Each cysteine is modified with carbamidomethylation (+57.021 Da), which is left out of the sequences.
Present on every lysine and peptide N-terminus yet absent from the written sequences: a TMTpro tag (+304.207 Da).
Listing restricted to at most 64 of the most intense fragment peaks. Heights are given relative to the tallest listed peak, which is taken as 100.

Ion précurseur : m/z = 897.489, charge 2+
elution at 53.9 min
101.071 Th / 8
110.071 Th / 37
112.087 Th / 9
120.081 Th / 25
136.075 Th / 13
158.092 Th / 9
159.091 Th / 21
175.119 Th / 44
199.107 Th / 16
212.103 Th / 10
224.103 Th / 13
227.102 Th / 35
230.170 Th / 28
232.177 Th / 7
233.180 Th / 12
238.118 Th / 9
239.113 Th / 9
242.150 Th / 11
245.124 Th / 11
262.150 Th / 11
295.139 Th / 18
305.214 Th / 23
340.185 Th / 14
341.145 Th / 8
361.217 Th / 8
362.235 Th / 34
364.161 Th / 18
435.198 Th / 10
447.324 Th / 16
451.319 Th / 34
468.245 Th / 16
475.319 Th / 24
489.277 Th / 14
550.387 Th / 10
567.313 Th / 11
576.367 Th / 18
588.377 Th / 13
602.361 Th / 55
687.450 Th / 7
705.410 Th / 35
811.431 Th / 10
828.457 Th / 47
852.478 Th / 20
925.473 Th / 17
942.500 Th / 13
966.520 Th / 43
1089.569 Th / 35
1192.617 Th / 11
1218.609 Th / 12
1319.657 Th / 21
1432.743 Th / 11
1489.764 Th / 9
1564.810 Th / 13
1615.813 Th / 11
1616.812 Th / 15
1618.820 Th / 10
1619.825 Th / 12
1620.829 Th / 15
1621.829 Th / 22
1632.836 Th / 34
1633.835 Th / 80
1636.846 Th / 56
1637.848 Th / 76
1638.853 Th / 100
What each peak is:
- y1 +R, 175.119
- y2 +S, 262.150
- y3 +V, 361.217
- y4 +Q, 489.277
- y5 +I, 602.361
- y7 +PE, 828.457
- y8 +N, 942.500
- y9 +F, 1089.569
- y10 +E, 1218.609
- y11 +T, 1319.657
- y12 +L, 1432.743
- b1 +G, 362.235
- b2 +L, 475.319
- b3 +T, 576.367
- b4 +E, 705.410
- b5 +F, 852.478
- b6 +N, 966.520
- b8 +PE, 1192.617
- y1-NH3, 158.092
- y2-NH3, 245.124
- y7-NH3, 811.431
- y8-NH3, 925.473
- a2, 447.324
- internal PEI, 340.185
- internal NPE, 341.145
- internal PEIQ, 468.245
- internal PEIQV, 567.313
- imm. Q, 101.071
- imm. R-NH3, 112.087
- imm. F, 120.081
- tag ion, 305.214
Call: GLTEFNPEIQVSR - 99%
Mods: only the fixed ones
Chemical formula: C73[13C]7H129N19[15N]2O25
Monoisotopic mass: 1792.9644 Da
Share of listed intensity explained: 45%
Backbone bonds with an ion: 11 of 12
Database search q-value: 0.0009
Source protein: RCC1-like G exchanging factor-like protein (RCC1L, Q96I51)
Location: 386-398
Organism: Homo sapiens
Precursor neutral mass: 1792.963 Da
Cleavage: one end was not made by the enzyme

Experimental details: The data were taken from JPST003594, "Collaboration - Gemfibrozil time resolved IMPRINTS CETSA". The sample was taken from Homo sapiens. The sample: strain: PC3; fraction: 8. The proteins were cleaved with trypsin. Acquisition details: instrument Q Exactive, fragmentation HCD.